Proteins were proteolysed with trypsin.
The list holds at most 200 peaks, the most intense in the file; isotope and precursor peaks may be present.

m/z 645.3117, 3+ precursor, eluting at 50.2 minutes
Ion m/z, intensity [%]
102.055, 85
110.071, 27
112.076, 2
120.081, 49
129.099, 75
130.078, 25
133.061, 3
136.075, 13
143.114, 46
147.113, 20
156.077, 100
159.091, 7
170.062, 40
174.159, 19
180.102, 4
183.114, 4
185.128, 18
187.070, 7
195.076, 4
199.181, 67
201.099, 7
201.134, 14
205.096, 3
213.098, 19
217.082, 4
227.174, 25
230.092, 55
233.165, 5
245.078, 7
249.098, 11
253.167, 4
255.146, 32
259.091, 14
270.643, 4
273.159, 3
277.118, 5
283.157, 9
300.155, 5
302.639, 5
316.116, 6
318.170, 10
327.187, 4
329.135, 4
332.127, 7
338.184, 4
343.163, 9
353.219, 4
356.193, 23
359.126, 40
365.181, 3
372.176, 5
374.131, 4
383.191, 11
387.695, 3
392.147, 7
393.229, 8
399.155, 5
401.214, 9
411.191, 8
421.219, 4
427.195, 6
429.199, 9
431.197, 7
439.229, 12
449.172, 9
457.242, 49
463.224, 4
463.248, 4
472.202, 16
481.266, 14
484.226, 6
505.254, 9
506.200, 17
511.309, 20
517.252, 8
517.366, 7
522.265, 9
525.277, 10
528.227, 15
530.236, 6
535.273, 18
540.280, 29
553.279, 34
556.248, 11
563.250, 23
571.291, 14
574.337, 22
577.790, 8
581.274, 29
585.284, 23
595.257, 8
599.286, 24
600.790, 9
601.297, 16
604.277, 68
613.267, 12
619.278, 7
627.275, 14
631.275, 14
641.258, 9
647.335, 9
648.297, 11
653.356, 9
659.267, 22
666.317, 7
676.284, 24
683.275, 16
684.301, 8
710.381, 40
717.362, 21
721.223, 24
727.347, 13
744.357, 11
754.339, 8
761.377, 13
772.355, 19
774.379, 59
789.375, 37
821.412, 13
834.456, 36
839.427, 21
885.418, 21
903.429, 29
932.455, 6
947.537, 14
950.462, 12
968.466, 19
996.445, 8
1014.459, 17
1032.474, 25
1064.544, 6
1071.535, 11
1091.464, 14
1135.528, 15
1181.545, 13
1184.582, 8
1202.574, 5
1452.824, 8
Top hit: IINDEFGIEEGLM[Oxidation]TTVH (high, 99%)
Calculated mass: 1932.9139 Da
Precursor mass error: -0.3 ppm
Intensity explained: 43%
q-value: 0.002
Measured neutral mass: 1932.913 Da
Specificity: one end was not made by the enzyme
Ion assignments:
  102.06 immonium E
  110.07 immonium H
  120.08 immonium F
  156.08 y1
  199.18 a2
  227.17 b2
  255.15 y2
  270.64 y5-CH4SO^2+
  300.16 internal GIE
  302.64 y5^2+
  316.12 internal EEG
  338.18 y3-H2O
  343.16 internal IND
  356.19 y3
  372.18 internal IEE
  387.70 y7^2+
  392.15 internal DEF
  429.20 internal GIEE
  439.23 y4-H2O
  457.24 y4
  463.22 internal LM[Oxidation]TT
  472.20 internal INDE
  540.28 y5-CH4SO
  585.28 b5
  604.28 y5
  666.32 y12-H2O^2+
  710.38 y7-CH4SO
  717.36 y6
  772.36 b7-NH3
  774.38 y7
  789.38 b7
  839.43 y8-CH4SO
  885.42 y8-H2O
  903.43 y8
  968.47 y9-CH4SO
  1014.46 y9-H2O
  1032.47 y9
  1184.58 y11-H2O
  1202.57 y11